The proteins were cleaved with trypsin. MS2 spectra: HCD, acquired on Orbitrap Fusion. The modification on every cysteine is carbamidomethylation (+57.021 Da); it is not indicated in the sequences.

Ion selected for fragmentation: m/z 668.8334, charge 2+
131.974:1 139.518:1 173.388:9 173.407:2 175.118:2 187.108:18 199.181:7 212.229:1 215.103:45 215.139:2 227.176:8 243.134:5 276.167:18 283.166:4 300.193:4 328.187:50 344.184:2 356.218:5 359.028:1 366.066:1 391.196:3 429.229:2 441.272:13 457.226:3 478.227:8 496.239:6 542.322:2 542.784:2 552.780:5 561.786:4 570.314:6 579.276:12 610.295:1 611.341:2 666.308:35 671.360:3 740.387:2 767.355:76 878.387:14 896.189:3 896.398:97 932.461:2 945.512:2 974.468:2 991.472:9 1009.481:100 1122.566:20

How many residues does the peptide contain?
Peptide length = 12 residues.

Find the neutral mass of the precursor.
1335.652 Da, from (m/z − 1.00728) × 2.

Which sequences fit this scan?
DVILETSTSN(deam)TR
Confidence: 0.99

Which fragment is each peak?
y1 (175.12), a2 (187.11), internal IL-CO (199.18), b2 (215.10), internal LE-CO (215.14), internal IL (227.18), internal LE (243.13), y2 (276.17), a3 (300.19), b3 (328.19), internal LET (344.18), internal ILE (356.22), y3 (391.20), b4 (441.27), y4 (478.23), y9-H2O(2+) (496.24), a5 (542.32), y10-H2O(2+) (552.78), y10(2+) (561.79), b5 (570.31), y5 (579.28), y6 (666.31), b6 (671.36), b7-H2O (740.39), y7 (767.36), y8-H2O (878.39), y8 (896.40), y9-H2O (991.47), y9 (1009.48), y10 (1122.57)

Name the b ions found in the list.
b2, b3, b4, b5 and b6.

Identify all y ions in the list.
y1, y2, y3, y4, y5, y6, y7, y8, y9 and y10.